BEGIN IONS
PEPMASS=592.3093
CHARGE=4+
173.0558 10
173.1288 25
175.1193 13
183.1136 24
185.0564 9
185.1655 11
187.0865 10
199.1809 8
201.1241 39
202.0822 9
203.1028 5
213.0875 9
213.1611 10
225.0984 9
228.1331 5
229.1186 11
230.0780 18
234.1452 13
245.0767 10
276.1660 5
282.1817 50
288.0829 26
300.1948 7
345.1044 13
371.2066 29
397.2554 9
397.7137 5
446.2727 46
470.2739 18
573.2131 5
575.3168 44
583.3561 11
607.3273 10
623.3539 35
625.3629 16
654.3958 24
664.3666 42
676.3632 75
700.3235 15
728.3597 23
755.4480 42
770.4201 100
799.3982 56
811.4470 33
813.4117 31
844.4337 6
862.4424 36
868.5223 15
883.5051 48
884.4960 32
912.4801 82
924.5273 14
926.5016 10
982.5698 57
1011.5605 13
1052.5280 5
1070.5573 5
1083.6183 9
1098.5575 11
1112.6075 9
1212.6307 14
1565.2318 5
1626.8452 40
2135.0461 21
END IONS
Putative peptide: [+57.0215]-DDGKLNLILDDGGDLTALVHSK - 85%
Modified residues: carbamidomethylation on the N-terminus
Monoisotopic mass: 2365.2125 Da
Intensity explained: 20%
Protein match: Adenosylhomocysteinase (BJF96_g5168, A0A2J8F7L7)
Location: 124-145
Observed mass: 2365.208 Da
Peaks accounted for: y(2) +SK at 234.1452 | y(3) +H at 371.2066 | y(4) +V at 470.2739 | y(5) +L at 583.3561 | y(6) +A at 654.3958 | y(7) +T at 755.4480 | y(8) +L at 868.5223 | y(12) at 1212.6307 | y(19)^2+ at 1011.5605 | b(1) +[+57.0215]-D at 173.0558 | b(2) +D at 288.0829 | b(3) +G at 345.1044 | b(6) +KLN at 700.3235 | b(7) +L at 813.4117 | b(8) +I at 926.5016

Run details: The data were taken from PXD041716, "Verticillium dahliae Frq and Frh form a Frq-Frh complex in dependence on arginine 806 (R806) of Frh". Taxon: Verticillium dahliae JR2. The sample: strain: JR2; material: mycelium; medium: simulated xylem medium; time: 2 days; extract: GFP pull-down eluate. The proteins underwent trypsin digestion. Mass spectrometer used: Q Exactive HF. Peaks come from MaxQuant's processed lists, in which most multiply charged fragments are given as 1+.